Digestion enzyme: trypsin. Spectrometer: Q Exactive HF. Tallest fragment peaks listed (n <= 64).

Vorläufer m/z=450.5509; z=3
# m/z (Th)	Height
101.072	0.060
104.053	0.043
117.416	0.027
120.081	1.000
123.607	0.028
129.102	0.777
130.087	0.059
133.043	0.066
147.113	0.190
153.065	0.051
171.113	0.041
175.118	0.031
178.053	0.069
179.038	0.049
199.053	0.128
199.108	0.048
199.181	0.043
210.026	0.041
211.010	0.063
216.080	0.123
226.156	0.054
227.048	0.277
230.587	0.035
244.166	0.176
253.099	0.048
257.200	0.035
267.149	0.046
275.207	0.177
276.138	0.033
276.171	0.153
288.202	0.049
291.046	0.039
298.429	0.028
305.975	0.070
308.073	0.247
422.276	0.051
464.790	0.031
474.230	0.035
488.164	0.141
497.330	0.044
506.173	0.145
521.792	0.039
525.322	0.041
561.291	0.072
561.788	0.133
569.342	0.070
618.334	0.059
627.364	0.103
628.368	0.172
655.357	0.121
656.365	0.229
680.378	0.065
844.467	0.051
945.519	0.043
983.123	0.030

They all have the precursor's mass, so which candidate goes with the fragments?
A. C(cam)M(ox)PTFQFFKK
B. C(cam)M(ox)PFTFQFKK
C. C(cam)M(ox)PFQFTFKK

Pick A, C(cam)M(ox)PTFQFFKK. Ion types: b and y; matched: 9 for A, 6 for B and 6 for C.

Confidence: 99%
Peak identities:
- Imm-Q, 101.072
- Imm-M, 104.053
- Imm-F, 120.081
- y1-18, 129.102
- y1-17, 130.087
- a1, 133.043
- y1, 147.113
- y2, 275.207
- b2, 308.073
- y3, 422.276
- b4-18, 488.164
- b4, 506.173
- y8^2+, 521.792
- y4, 569.342
- y5-17, 680.378
- y6, 844.467
- y7, 945.519